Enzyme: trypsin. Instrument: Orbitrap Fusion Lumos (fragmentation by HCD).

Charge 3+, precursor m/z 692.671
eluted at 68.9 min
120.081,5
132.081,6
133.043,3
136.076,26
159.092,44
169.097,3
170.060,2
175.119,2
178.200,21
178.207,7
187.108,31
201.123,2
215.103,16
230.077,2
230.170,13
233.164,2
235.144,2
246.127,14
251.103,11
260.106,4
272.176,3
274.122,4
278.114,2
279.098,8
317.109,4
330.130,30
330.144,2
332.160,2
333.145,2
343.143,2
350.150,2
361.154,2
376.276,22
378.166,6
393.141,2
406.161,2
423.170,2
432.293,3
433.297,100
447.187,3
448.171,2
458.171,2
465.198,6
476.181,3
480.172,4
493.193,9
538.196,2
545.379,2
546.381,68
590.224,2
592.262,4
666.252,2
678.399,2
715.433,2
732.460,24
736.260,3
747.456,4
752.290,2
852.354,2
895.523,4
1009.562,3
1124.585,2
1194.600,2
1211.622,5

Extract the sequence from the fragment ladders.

The neutral mass calculated from the precursor m/z 692.671 and charge 3+ is 2074.991 Da.

y-ion series, C-terminus onward, starting at 19.018 (water plus a proton):
y1 376.276: +357.258 = K(+229.16)
y2 433.297: +57.021 = G
y3 546.381: +113.084 = L/I
y4 732.460: +186.079 = W
y5 895.523: +163.063 = Y
y6 1009.562: +114.039 = N
y7 1124.585: +115.023 = D
y8 1211.622: +87.037 = S
MH+ - last y ion: 864.38 = an unassigned stretch

b series, N-terminal end first, starting from the mass of a proton (1.007):
b2 215.103: +214.096 = a gap that could be D + V
b3 330.130: +115.027 = D
b4 493.193: +163.063 = Y
b5 592.262: +99.069 = V
b6 752.290: +160.028 = C(+57.02)

Given the precursor mass, the b ion at 752.290 and the y ion at 1211.622 break bonds that are 113.09 apart: L/I

From these steps alone: <gap 214.096>DYVC(+57.02)LSDNYWLGK(+229.16). I and L are not distinguished.

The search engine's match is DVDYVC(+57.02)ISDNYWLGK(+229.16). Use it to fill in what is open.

The gap of 214.096 is DV, calculated 214.095.
Its calculated mass is 2074.987 Da, and the precursor gives 2074.991.

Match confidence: firm, 99%
Marked peaks:
y2	433.297
y3	546.381
Imm-W	159.092
a2	187.108
b3	330.130
Imm-Y	136.076
y4	732.460
y1	376.276
b2	215.103
C(+57.02)I-28 internal	246.127
whole tag	230.170
DY-28 internal	251.103
b4	493.193
DY internal	279.098
a4	465.198
VDY internal	378.166
y8	1211.622
SDNY internal	480.172
C(+57.02)I internal	274.122
VC(+57.02) internal	260.106
SDN internal	317.109
b5	592.262
y5	895.523
Imm-C(cam)	133.043
y6	1009.562
C(+57.02)ISD internal	476.181
b6	752.290
C(+57.02)IS internal	361.154
DN internal	230.077
YVC(+57.02) internal	423.170
y4-17	715.433
IS internal	201.123
y7	1124.585
C(+57.02)IS-18 internal	343.143
NY internal	278.114
y8-17	1194.600
YW internal	350.150
DYVC(+57.02) internal	538.196
DNY internal	393.141